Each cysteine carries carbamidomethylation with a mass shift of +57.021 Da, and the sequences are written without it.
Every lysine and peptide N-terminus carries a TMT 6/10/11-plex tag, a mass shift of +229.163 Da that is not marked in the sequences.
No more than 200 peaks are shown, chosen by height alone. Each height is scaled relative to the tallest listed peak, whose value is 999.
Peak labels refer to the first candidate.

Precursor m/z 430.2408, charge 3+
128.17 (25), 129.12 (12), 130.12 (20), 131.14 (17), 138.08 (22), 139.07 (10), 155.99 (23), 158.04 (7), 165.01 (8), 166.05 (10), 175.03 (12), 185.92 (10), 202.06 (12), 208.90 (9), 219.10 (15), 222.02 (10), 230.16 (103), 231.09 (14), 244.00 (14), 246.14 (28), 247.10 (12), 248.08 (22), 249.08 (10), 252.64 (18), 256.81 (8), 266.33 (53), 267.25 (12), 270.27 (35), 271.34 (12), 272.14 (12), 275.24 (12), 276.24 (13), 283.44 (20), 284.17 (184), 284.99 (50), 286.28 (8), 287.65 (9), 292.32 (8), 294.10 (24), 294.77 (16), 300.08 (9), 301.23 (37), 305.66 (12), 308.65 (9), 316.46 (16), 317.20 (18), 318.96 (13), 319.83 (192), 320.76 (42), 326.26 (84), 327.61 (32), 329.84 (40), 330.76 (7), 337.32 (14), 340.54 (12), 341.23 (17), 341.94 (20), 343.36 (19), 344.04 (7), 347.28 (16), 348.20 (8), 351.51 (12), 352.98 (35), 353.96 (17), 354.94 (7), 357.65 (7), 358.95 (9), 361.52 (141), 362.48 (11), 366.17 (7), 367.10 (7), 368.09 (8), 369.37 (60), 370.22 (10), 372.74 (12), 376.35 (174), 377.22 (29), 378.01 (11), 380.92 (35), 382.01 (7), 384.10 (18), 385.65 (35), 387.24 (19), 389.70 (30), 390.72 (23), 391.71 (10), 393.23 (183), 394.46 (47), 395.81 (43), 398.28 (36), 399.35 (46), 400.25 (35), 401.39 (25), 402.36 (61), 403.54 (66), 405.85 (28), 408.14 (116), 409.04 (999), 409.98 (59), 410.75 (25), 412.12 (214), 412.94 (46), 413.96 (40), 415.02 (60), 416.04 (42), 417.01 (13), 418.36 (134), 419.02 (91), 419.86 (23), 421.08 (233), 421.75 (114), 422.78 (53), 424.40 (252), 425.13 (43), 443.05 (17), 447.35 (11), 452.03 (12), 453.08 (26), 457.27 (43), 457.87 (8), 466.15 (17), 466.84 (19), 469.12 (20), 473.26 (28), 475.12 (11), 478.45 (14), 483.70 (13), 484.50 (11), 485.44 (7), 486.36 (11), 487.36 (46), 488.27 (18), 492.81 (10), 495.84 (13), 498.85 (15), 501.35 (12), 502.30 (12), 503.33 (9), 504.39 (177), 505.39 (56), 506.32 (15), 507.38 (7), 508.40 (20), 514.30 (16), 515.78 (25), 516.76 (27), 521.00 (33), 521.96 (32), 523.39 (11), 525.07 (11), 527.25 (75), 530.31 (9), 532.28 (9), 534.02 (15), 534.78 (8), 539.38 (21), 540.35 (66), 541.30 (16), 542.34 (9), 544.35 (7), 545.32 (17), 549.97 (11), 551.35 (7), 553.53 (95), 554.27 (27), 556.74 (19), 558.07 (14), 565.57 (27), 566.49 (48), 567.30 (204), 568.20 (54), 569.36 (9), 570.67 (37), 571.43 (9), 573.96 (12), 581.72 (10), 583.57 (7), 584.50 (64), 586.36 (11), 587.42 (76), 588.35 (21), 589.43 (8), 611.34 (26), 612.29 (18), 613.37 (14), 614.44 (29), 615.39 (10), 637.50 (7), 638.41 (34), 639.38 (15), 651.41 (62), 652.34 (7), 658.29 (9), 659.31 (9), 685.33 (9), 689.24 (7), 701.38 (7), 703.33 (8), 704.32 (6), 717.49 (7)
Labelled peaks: 284.17 b(3)^2 | 301.23 b(1) | 319.83 b(4)^2 | 326.26 y(3)^2 | 376.35 y(1) | 377.22 y(1) iso1 | 393.23 b(5)^2 | 424.40 parent-18^3 | 504.39 y(2) | 505.39 y(2) iso1 | 567.30 b(3) | 568.20 b(3) iso1 | 638.41 b(4) | 639.38 b(4) iso1 | 651.41 y(3) | 652.34 y(3) iso1
Peptide matches:
* AEHAM[+15.9949]QK 90%
Modified residues: oxidation on M5
Monoisotopic mass: 1287.7011 Da
Backbone bonds with an ion: 5 of 6

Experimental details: Sample source (organism): Homo sapiens. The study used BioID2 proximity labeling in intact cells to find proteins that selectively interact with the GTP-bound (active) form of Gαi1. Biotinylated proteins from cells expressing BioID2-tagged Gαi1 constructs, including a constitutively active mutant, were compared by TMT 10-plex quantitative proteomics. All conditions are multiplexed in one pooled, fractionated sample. Digestion enzyme: trypsin. For these measurements the instrument was Orbitrap Fusion and fragmentation was done by CID. Fragment masses are of low resolution, good to about 0.5 m/z.